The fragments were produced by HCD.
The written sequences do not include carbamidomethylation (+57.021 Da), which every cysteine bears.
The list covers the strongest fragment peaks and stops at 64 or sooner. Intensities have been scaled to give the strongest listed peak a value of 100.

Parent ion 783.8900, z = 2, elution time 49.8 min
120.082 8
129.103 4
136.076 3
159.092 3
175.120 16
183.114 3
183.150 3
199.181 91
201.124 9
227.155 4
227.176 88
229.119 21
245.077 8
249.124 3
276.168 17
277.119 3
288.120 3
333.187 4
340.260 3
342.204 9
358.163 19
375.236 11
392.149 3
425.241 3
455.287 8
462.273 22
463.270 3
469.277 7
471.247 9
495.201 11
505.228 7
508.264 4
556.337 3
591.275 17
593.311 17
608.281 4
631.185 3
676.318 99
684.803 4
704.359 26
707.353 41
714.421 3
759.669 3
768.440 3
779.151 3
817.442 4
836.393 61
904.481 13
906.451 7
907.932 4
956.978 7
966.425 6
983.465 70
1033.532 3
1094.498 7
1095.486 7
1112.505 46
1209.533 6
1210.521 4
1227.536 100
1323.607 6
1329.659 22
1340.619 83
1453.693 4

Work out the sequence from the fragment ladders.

The uncharged mass of the precursor at m/z 783.8900 (2+) is 1565.765 Da.

y series | from C-terminus | start H2O + H+ (19.018):
y1 175.120: +156.102 = R
y2 276.168: +101.048 = T
y3 375.236: +99.068 = V
y4 462.273: +87.037 = S
y5 593.311: +131.038 = M
y6 707.353: +114.042 = N
y7 836.393: +129.040 = E
y8 983.465: +147.072 = F
y9 1112.505: +129.040 = E
y10 1227.536: +115.031 = D
y11 1340.619: +113.083 = L/I
y12 1453.693: +113.074 = L/I
Delta mass, final y ion to intact peptide (MH+): 113.08 = L/I

The b ions, taken from the N-terminus, build up from a proton (1.007):
b2 227.176: +226.169 = perhaps L/I + L/I
b3 340.260: +113.084 = L/I
b4 455.287: +115.027 = D

The peptide in the match is LLLDEFENMSVTR, at 1565.776 Da by calculation. The mass differences alone cannot distinguish L from I.

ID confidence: 90%
Peak identities:
- y1, 175.120
- y2, 276.168
- y3, 375.236
- y4, 462.273
- y5, 593.311
- y6, 707.353
- y7, 836.393
- y8, 983.465
- y9, 1112.505
- y10, 1227.536
- y11, 1340.619
- y12, 1453.693
- b2, 227.176
- b3, 340.260
- b4, 455.287
- y9-H2O, 1094.498
- y9-NH3, 1095.486
- y10-H2O, 1209.533
- a2, 199.181
- int(VT-H2O), 183.114
- int(VT), 201.124
- int(LD), 229.119
- int(DE), 245.077
- int(EF-CO), 249.124
- int(EF), 277.119
- int(LLD), 342.204
- int(LDE), 358.163
- int(DEF), 392.149
- int(LLDE), 471.247
- int(LDEF), 505.228
- F immonium, 120.082